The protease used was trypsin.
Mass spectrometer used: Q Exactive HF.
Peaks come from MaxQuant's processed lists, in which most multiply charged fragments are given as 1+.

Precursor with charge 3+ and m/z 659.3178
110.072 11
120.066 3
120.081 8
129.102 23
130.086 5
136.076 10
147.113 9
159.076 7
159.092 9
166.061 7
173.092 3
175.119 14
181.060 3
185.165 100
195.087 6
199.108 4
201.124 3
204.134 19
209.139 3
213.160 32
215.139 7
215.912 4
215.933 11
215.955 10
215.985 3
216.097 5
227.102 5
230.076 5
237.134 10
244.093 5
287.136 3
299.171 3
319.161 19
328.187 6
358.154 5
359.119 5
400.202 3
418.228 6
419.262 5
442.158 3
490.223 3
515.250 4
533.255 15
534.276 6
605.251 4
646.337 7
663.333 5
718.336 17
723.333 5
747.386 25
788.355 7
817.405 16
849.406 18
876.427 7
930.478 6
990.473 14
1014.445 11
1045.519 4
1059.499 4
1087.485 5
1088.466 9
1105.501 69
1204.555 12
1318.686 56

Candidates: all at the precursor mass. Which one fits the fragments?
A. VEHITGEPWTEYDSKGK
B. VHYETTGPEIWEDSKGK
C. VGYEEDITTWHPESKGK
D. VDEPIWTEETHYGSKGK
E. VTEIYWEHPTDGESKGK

Option B.

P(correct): 99%
Interpreted peaks: 110.072 (H immonium), 129.102 (y1-H2O), 130.086 (y1-NH3), 136.076 (Y immonium), 147.113 (y1), 159.092 (W immonium), 204.134 (y2), 209.139 (a2), 237.134 (b2), 400.202 (b3), 419.262 (y4), 663.333 (y6), 788.355 (b7), 849.406 (y7), 1014.445 (b9)